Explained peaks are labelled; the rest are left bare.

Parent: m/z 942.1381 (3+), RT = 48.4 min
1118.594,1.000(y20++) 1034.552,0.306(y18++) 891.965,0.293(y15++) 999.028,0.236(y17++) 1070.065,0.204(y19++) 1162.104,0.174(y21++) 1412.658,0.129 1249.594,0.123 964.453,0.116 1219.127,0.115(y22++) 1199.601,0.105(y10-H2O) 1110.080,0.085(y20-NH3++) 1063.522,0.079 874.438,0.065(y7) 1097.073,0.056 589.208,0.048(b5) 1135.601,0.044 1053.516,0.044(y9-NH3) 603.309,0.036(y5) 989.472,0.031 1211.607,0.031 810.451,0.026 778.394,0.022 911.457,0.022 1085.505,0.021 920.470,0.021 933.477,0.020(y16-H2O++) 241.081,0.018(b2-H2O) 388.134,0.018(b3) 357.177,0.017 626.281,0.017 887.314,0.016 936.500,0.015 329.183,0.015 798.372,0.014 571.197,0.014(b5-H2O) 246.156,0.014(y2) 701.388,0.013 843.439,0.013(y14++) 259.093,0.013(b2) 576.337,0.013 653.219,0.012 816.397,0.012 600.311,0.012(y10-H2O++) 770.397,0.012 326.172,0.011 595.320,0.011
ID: [Acetyl]-SEENSPAAITPFHLAFPVRDVEEAR
Est. probability: 99%
Modifications: acetylation on the N-terminus
Monoisotopic mass: 2823.3828 Da
Error: +3.4 ppm
Matched intensity: 76%
Backbone bonds with an ion: 12 of 24
Protein match: VOC domain-containing protein (PPAR00522_LOCUS1553, A0A7S0UNN6)
Position in protein: 2-26
Observed mass: 2823.392 Da
Residues the ladder does not order: S1-E2, I9-T10, F12-V18, R19-D20, V21-E23, A24-R25

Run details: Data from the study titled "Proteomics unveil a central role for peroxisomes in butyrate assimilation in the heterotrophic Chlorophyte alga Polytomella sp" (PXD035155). Species sampled: Polytomella sp. SAG 198.80. The digestion used trypsin. Spectrometer: Q Exactive HF.